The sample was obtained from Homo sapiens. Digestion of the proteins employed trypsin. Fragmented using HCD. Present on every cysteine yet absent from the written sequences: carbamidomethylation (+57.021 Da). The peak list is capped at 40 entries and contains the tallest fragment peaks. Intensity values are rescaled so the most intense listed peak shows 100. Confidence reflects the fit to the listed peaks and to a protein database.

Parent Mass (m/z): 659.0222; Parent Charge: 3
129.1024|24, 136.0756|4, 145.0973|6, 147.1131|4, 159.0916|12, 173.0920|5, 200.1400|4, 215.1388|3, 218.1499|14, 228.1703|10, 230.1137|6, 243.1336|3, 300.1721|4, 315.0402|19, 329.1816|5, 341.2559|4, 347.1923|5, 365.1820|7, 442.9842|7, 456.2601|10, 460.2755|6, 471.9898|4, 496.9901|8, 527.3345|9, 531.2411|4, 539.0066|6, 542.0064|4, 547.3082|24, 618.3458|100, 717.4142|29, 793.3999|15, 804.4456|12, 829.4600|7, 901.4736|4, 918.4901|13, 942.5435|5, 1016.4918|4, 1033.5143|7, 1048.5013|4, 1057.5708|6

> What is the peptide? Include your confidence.
VKLWSTNLDNSVASIEAK
Confidence in the match: 99%
Competing matches: nothing close

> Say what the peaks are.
[(129.1024, "y1-H2O+"), (147.1131, "y1+"), (159.0916, "imm W"), (200.1400, "y2-H2O+"), (215.1388, "IE-CO internal"), (218.1499, "y2+"), (228.1703, "b2+"), (243.1336, "IE internal"), (300.1721, "LW internal"), (329.1816, "y3-H2O+"), (341.2559, "b3+"), (347.1923, "y3+"), (460.2755, "y4+"), (527.3345, "b4+"), (547.3082, "y5+"), (618.3458, "y6+"), (717.4142, "y7+"), (804.4456, "y8+"), (829.4600, "b7+"), (918.4901, "y9+"), (942.5435, "b8+"), (1016.4918, "y10-NH3+"), (1033.5143, "y10+"), (1057.5708, "b9+")]

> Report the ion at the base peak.
The annotation at m/z 618.3458 is y6+, which stands for the last 6 residues (ASIEAK), charge 1+.

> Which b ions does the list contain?
b2, b3, b4, b7, b8 and b9.